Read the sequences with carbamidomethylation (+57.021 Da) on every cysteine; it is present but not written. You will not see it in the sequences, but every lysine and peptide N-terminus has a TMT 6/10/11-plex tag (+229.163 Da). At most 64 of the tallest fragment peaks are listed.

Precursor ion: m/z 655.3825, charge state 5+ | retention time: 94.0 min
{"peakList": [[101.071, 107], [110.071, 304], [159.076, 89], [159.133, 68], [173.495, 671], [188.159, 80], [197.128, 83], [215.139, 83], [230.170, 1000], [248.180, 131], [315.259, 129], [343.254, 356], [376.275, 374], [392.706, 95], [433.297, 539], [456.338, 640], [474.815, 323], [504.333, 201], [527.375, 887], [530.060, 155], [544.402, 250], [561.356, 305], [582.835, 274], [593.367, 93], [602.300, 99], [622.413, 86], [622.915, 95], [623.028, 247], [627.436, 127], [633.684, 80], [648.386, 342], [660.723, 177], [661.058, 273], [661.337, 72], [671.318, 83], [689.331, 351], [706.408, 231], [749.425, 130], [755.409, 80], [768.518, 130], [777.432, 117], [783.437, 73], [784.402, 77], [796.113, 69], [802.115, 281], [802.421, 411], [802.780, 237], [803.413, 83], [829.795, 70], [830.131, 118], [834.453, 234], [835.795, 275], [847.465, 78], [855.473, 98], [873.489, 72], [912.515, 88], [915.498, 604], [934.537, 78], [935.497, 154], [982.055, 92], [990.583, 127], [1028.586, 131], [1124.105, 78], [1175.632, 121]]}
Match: ILAQITGTEHLKESETDNTKK 99%
Modified residues: only the fixed ones | Elemental formula: C132[13C]16H250N32[15N]4O45 | Monoisotopic mass: 3271.8799 Da | Precursor error: -1.2 ppm | Protein match: PDZ and LIM domain 5 (PDLIM5, A0A8D1KNL1) | Protein positions: 187-207 | Protein's organism: Sus scrofa | Neutral mass: 3271.876 Da
Labelled peaks: 101.071 [imm. Q], 110.071 [imm. H], 230.170 [whole tag], 315.259 [a1], 343.254 [b1], 376.275 [y1], 456.338 [b2], 474.815 [y4²⁺], 527.375 [b3], 623.028 [y10³⁺], 660.723 [b14³⁺], 661.058 [b14³⁺ iso1], 706.408 [y12³⁺], 749.425 [y13³⁺], 755.409 [y9²⁺], 768.518 [b5], 802.115 [y15³⁺], 835.795 [y16³⁺], 847.465 [b19³⁺], 873.489 [y17³⁺], 982.055 [b14-NH3²⁺], 990.583 [b14²⁺]

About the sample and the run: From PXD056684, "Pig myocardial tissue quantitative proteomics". The analysed material came from Sus scrofa domesticus. The sample: strain: Large White; material: myocardial tissue. The proteins were cleaved with trypsin. Fragmentation by HCD; spectra measured on Orbitrap Fusion.